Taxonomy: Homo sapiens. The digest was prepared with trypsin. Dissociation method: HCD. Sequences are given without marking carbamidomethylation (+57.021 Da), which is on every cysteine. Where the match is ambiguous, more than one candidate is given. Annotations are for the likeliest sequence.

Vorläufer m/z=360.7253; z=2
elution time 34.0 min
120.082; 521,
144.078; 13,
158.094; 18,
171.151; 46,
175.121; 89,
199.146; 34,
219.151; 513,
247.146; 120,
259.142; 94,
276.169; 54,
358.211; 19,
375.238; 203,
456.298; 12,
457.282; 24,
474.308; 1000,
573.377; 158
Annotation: immonium F at 120.082 | y1-NH3 at 158.094 | int(VV-CO) at 171.151 | y1 at 175.121 | int(VV) at 199.146 | a2 at 219.151 | b2 at 247.146 | y2-NH3 at 259.142 | y2 at 276.169 | y3-NH3 at 358.211 | y3 at 375.238 | y4-H2O at 456.298 | y4-NH3 at 457.282 | y4 at 474.308 | y5 at 573.377
Candidate peptides:
- FVVVTR	firm, 99%
Chemical formula: C34H57N9O8; Theoretical neutral mass: 719.4330 Da; Source protein: Polycomb group RING finger protein 3 (PCGF3, Q3KNV8); Species: Homo sapiens; Observed mass: 719.436 Da